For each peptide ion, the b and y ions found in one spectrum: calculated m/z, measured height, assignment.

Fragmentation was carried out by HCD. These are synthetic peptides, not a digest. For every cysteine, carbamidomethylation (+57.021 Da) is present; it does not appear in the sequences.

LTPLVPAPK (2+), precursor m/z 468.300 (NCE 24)
- (215.139,110) = b2
- (244.166,20) = y2
- (361.234,999) = y7++
- (411.758,30) = y8++
- (412.255,80) = y4
- (511.324,50) = y5
- (624.408,30) = y6
- (721.461,250) = y7

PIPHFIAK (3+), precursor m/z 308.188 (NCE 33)
- (147.113,969) = y1
- (211.144,330) = b2
- (218.150,999) = y2
- (223.132,130) = b4++
- (308.197,330) = b3
- (331.234,280) = y3
- (356.711,120) = y6++
- (445.256,280) = b4
- (478.302,350) = y4
- (592.324,80) = b5
- (615.361,240) = y5
- (712.414,70) = y6

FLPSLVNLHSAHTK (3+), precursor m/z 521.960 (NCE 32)
- (147.113,51) = y1
- (248.160,154) = y2
- (261.160,247) = b2
- (340.677,41) = y6++
- (385.219,72) = y3
- (454.241,82) = y8++
- (456.257,62) = y4
- (503.775,144) = y9++
- (511.295,72) = b9++
- (543.289,237) = y5
- (560.317,247) = y10++
- (603.833,525) = y11++
- (652.359,999) = y12++
- (680.347,226) = y6
- (793.432,82) = y7
- (907.474,237) = y8
- (1006.543,113) = y9
- (1119.627,31) = y10
- (1206.659,41) = y11

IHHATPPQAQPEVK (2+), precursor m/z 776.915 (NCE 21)
- (251.150,182) = b2
- (388.209,182) = b3
- (459.246,182) = b4
- (472.277,182) = y4
- (560.294,454) = b5
- (651.844,999) = y12++
- (703.862,182) = b13++
- (720.373,91) = y13++
- (993.536,545) = y9
- (1081.554,182) = b10
- (1094.584,182) = y10
- (1165.621,182) = y11
- (1302.680,182) = y12

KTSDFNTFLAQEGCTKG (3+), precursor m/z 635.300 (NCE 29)
- (204.134,170) = y2
- (230.150,150) = b2
- (305.182,150) = y3
- (390.171,120) = y7++
- (397.688,220) = b7++
- (425.690,70) = y8++
- (432.209,70) = b4
- (465.213,100) = y4
- (471.222,70) = b8++
- (522.234,609) = y5
- (527.764,90) = b9++
- (563.282,50) = b10++
- (579.277,110) = b5
- (651.277,629) = y6
- (693.320,180) = b6
- (779.335,500) = y7
- (794.368,779) = b7
- (850.372,999) = y8
- (941.436,839) = b8
- (963.456,519) = y9
- (1054.520,290) = b9
- (1110.525,50) = y10
- (1125.557,130) = b10

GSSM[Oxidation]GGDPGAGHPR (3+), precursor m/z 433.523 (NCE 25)
- (145.061,30) = b2
- (205.119,20) = y3++
- (233.630,40) = y4++
- (269.148,30) = y5++
- (272.172,150) = y2
- (297.659,20) = y6++
- (346.185,999) = y7++
- (403.699,40) = y8++
- (409.231,50) = y3
- (432.210,60) = y9++
- (460.720,470) = y10++
- (466.252,170) = y4
- (534.238,140) = y11++
- (537.289,90) = y5
- (577.754,100) = y12++
- (594.311,120) = y6
- (608.198,30) = b7
- (691.363,190) = y7
- (762.272,10) = b9
- (920.433,30) = y10

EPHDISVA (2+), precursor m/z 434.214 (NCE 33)
- (189.123,526) = y2
- (364.162,315) = b3
- (479.188,394) = b4
- (592.273,368) = b5
- (679.305,999) = b6
- (778.373,79) = b7

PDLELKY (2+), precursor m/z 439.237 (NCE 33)
- (182.081,480) = y1
- (213.087,999) = b2
- (310.176,569) = y2
- (326.171,569) = b3
- (348.700,10) = b6++
- (423.260,230) = y3
- (455.214,819) = b4
- (552.303,80) = y4
- (568.298,150) = b5
- (665.387,170) = y5
- (696.393,20) = b6
- (780.414,280) = y6

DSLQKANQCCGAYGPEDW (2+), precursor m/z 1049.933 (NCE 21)
- (316.150,20) = b3
- (320.124,60) = y2
- (444.209,140) = b4
- (546.219,430) = y4
- (572.304,50) = b5
- (603.241,999) = y5
- (643.341,160) = b6
- (667.285,20) = b12++
- (748.816,40) = b13++
- (757.384,130) = b7
- (766.304,569) = y6
- (777.327,40) = b14++
- (825.854,20) = b15++
- (837.341,60) = y7
- (885.442,260) = b8
- (890.375,220) = b16++
- (892.362,120) = y15++
- (894.363,160) = y8
- (947.888,340) = b17++
- (948.904,80) = y16++
- (1045.473,100) = b9
- (1054.393,100) = y9
- (1205.504,80) = b10
- (1214.424,150) = y10
- (1262.525,50) = b11
- (1333.562,210) = b12
- (1342.483,40) = y11
- (1456.526,50) = y12
- (1496.626,220) = b13
- (1527.563,20) = y13
- (1553.647,70) = b14

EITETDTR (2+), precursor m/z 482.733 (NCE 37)
- (175.119,90) = y1
- (243.134,40) = b2
- (276.167,999) = y2
- (391.194,80) = y3
- (492.241,290) = y4
- (621.284,170) = y5
- (722.332,440) = y6

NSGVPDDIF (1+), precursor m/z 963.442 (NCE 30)
- (166.086,20) = y1
- (202.082,490) = b2
- (259.104,559) = b3
- (279.170,20) = y2
- (358.172,180) = b4
- (394.197,10) = y3
- (455.225,20) = b5
- (606.277,999) = y5
- (685.279,20) = b7
- (705.345,20) = y6
- (798.363,30) = b8

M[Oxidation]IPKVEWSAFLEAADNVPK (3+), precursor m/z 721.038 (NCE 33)
- (147.113,160) = y1
- (244.166,999) = y2
- (261.127,290) = b2
- (343.234,60) = y3
- (358.180,20) = b3
- (450.736,20) = b7++
- (457.277,160) = y4
- (478.756,10) = y9++
- (494.252,100) = b8++
- (529.771,150) = b9++
- (572.304,160) = y5
- (585.343,50) = b5
- (603.305,150) = b10++
- (643.341,370) = y6
- (659.847,20) = b11++
- (714.385,759) = b6
- (724.368,40) = b12++
- (838.420,10) = y15++
- (843.421,779) = y8
- (900.465,70) = b7
- (950.994,40) = y17++
- (956.505,360) = y9
- (959.474,20) = b17++
- (987.497,60) = b8
- (1058.534,500) = b9
- (1103.573,120) = y10
- (1174.610,20) = y11
- (1205.602,170) = b10
- (1261.642,20) = y12

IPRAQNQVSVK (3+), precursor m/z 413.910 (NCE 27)
- (147.113,50) = y1
- (246.181,20) = y2
- (333.213,60) = y3
- (432.282,40) = y4
- (515.294,30) = y9++
- (563.820,999) = y10++

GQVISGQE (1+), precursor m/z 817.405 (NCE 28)
- (186.087,330) = b2
- (276.119,80) = y2
- (285.156,999) = b3
- (333.140,70) = y3
- (398.240,200) = b4
- (420.173,200) = y4
- (485.272,180) = b5
- (533.257,220) = y5
- (542.293,80) = b6
- (632.325,70) = y6
- (670.352,100) = b7